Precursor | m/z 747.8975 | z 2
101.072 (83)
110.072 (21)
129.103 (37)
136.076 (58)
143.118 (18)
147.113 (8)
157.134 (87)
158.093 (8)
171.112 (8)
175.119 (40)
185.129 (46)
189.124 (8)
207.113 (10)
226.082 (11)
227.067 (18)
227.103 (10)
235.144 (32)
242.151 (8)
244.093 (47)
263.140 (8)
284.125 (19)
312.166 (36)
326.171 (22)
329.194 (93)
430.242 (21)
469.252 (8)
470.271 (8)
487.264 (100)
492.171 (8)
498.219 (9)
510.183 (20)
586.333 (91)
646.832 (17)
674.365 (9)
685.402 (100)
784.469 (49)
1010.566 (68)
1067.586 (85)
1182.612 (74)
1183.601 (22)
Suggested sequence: ALQDGPQ(deam)VVVGTPGR, probability 98%
Molecular formula: C64H107N19O22
Calculated mass: 1493.7838 Da
Share of listed intensity explained: 78%
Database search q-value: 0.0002
From protein: ATP-dependent RNA helicase eIF4A (tif-1, Q7RV88)
Location: 138-152
Organism: Neurospora crassa
Precursor neutral mass: 1493.780 Da
Peaks accounted for: {"175.119": "y1", "329.194": "y3", "430.242": "y4", "487.264": "y5", "586.333": "y6", "685.402": "y7", "784.469": "y8", "1010.566": "y10", "1067.586": "y11", "1182.612": "y12", "185.129": "b2", "158.093": "y1-NH3", "312.166": "y3-NH3", "469.252": "y5-H2O", "646.832": "y13-H2O^2+", "157.134": "a2", "227.103": "int PQ(deam)", "242.151": "int LQ", "244.093": "int QD", "284.125": "int GPQ(deam)", "326.171": "int PQ(deam)V", "101.072": "immonium Q"}

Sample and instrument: Biological source: Neurospora crassa. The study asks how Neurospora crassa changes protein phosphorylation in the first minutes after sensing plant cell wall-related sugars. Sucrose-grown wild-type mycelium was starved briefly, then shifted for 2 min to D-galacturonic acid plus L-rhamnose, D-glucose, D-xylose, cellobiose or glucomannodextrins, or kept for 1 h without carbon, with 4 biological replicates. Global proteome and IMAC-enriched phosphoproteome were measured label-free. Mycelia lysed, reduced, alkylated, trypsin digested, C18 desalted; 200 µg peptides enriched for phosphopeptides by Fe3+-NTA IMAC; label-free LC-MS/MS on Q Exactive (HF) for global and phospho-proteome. Experimental condition: strain: FGSC 2489; genotype: wild type; medium: Vogel's salts, pre-grown on 2% sucrose; treatment: D-xylose; dose: 2 mM; time: 2 minute. The sample was digested using trypsin.